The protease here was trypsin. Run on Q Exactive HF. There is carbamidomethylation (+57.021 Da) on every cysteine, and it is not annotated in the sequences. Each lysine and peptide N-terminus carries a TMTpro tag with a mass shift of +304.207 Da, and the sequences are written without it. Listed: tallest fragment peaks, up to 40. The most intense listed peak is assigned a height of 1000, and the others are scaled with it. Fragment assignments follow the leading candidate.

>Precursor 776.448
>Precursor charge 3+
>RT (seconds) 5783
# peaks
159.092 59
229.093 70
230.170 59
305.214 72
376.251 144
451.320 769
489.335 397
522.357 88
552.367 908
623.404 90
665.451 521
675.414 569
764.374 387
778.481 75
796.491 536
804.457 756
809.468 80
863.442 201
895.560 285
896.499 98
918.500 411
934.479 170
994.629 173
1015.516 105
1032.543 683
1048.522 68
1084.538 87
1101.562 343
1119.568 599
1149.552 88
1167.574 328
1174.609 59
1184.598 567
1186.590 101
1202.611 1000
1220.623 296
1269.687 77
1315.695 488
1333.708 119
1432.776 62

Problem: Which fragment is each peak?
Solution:
- 451.32: y1 +K
- 552.37: y2 +T
- 665.45: y3 +L
- 796.49: y4 +M
- 895.56: y5 +V
- 994.63: y6 +V
- 376.25: b1 +A
- 489.34: b2 +L
- 675.41: b3 +W
- 804.46: b4 +E
- 918.50: b5 +N
- 1032.54: b6 +N
- 1119.57: b7 +S
- 1220.62: b8 +T
- 1333.71: b9 +I
- 1432.78: b10 +V
- 778.48: y4-H2O
- 1015.52: b6-NH3
- 1101.56: b7-H2O
- 1202.61: b8-H2O
- 1315.70: b9-H2O
- 229.09: int(NN)
- 159.09: immonium W
- 305.21: cleaved tag

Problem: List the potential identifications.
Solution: ALWENNSTIVVMLTK
How sure: 99%
Probable second peptide in the scan: AEGSDVANAVLDGADCIMLSGETAK (4+, m/z 776.39): y2 522.36, y3 623.40, b5 764.37, y5 809.47, b6 863.44, y6 896.50, b7 934.48, b8 1048.52